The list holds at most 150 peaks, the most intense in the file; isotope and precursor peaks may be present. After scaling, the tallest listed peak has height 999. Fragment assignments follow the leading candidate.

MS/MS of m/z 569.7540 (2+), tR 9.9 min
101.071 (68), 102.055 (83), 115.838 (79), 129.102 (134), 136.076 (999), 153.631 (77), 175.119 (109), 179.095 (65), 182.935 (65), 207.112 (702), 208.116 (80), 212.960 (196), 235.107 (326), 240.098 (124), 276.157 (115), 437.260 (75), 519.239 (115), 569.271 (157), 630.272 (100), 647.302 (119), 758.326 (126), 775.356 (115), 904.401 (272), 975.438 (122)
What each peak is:
ion	m/z
y2	276.16
y4	519.24
y5	647.30
y6	775.36
y7	904.40
y8	975.44
b2	235.11
y1-H2O	129.10
y5-NH3	630.27
y6-NH3	758.33
a2	207.11
imm Q	101.07
imm E	102.06
imm Y	136.08
a2 M+1	208.12
Top candidate: YAEQQNEEK (99%)
Modifications: none; Formula: C47H71N13O20; Monoisotopic mass: 1137.4938 Da; Precursor error: -0.3 ppm; Intensity explained: 79%; Bonds covered: 6 of 8; Protein match: ATP-dependent RNA helicase DHX29 (DHX29, E1B9N7); Protein's organism: Bos taurus; Neutral mass: 1137.493 Da; Stretches of unproven order: N6-E7, E8-K9

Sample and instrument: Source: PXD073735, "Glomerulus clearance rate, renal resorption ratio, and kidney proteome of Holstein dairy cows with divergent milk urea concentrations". The sample derives from Bos taurus. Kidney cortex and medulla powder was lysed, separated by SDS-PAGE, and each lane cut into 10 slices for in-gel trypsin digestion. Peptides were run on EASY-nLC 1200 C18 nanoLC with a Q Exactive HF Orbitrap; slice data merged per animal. Sample details: strain: German Holstein; material: kidney cortex and medulla; medium: total mixed ration, 15% crude protein. Proteins were proteolysed with trypsin. Spectra were acquired on Q Exactive HF.